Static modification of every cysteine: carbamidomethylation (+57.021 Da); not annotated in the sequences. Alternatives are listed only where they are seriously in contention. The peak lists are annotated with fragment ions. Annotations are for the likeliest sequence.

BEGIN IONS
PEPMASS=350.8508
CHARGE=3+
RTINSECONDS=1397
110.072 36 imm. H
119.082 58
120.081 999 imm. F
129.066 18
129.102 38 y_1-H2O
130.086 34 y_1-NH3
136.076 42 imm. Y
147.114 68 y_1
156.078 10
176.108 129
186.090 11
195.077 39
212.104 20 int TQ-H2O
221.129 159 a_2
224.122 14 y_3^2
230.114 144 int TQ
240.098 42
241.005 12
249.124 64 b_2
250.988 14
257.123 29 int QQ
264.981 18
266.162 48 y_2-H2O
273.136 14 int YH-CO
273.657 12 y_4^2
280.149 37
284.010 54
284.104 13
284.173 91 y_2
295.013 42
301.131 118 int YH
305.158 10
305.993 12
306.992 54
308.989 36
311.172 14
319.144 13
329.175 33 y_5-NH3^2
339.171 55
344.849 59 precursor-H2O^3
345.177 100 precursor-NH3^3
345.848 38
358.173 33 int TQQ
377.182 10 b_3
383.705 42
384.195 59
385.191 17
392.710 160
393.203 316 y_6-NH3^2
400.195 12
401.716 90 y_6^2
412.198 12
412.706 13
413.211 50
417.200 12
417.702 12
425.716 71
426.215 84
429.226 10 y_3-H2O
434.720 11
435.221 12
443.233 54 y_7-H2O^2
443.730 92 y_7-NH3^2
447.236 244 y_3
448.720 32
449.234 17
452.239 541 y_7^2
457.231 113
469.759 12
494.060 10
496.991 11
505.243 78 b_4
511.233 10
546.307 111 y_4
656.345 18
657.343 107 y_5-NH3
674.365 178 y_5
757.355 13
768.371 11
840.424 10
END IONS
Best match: FTQQVYHK - 99%
Mods: none
Formula: C49H71N13O13
Calculated mass: 1049.5294 Da
Bonds covered: 7 of 7
Protein: La-related protein 1B (LARP1B, Q659C4)
Residues: 707-714
Organism: Homo sapiens

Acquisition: In terms of species, the sample is from Homo sapiens. Frag. method: HCD.